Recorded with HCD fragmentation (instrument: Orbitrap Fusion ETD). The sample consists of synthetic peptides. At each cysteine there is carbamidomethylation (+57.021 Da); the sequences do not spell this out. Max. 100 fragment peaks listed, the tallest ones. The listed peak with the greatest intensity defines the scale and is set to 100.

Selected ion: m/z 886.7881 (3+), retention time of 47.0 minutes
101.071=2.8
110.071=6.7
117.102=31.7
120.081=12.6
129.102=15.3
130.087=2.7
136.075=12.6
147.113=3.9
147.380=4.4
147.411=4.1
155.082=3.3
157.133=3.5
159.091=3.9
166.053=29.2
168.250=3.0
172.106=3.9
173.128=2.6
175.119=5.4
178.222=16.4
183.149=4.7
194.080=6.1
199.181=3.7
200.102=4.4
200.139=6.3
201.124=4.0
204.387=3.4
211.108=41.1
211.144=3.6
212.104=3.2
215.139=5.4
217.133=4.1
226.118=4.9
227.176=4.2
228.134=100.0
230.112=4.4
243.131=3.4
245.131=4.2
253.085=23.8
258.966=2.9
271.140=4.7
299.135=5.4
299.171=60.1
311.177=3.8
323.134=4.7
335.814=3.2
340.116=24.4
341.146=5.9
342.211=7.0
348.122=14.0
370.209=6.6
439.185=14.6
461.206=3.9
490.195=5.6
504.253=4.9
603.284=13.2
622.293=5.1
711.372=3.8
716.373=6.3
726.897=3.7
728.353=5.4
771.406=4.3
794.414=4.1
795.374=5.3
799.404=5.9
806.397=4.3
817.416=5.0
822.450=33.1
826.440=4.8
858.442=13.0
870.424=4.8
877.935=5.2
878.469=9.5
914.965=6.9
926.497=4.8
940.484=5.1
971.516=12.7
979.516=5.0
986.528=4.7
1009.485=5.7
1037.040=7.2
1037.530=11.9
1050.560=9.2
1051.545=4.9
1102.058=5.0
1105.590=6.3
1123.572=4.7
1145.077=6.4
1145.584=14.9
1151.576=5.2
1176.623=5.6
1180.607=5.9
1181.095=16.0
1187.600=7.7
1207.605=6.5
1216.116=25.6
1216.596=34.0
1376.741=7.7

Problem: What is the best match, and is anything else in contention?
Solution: VQAASEMLLTAVQEHGAKLEIVSSM(ox) - 99%

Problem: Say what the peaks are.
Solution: 101.071 -> Q immonium; 110.071 -> H immonium; 166.053 -> y(1); 172.106 -> internal QA-CO; 199.181 -> internal LL-CO; 200.102 -> internal QA; 200.139 -> a(2); 211.108 -> b(2)-NH3; 212.104 -> internal AAS-H2O; 215.139 -> internal LT; 217.133 -> internal ML-CO; 227.176 -> internal LL; 228.134 -> b(2); 230.112 -> internal AAS; 243.131 -> internal LE; 245.131 -> internal ML; 253.085 -> y(2); 271.140 -> internal QAA; 299.171 -> b(3); 340.116 -> y(3); 342.211 -> a(4); 348.122 -> internal SEM; 370.209 -> b(4); 439.185 -> y(4); 461.206 -> internal SEML; 799.404 -> y(15)-NH3(2+); 826.440 -> y(16)-CH4SO(2+); 858.442 -> y(16)(2+); 914.965 -> y(17)(2+); 971.516 -> y(18)(2+); 1037.040 -> y(19)(2+); 1037.530 -> y(19)(2+)+i; 1050.560 -> y(10); 1102.058 -> b(21)-NH3(2+); 1145.077 -> y(21)(2+); 1145.584 -> y(21)(2+)+i; 1180.607 -> y(22)(2+); 1181.095 -> y(22)(2+)+i; 1187.600 -> y(11); 1207.605 -> y(23)-NH3(2+); 1216.116 -> y(23)(2+)

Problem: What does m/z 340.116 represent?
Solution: You are looking at y(3) at m/z 340.116, which corresponds to the last 3 residues (SSM), charge 1+.

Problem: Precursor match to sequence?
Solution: Error +0.8 ppm vs. calculated m/z 886.7874.

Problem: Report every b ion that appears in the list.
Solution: b2, b3 and b4.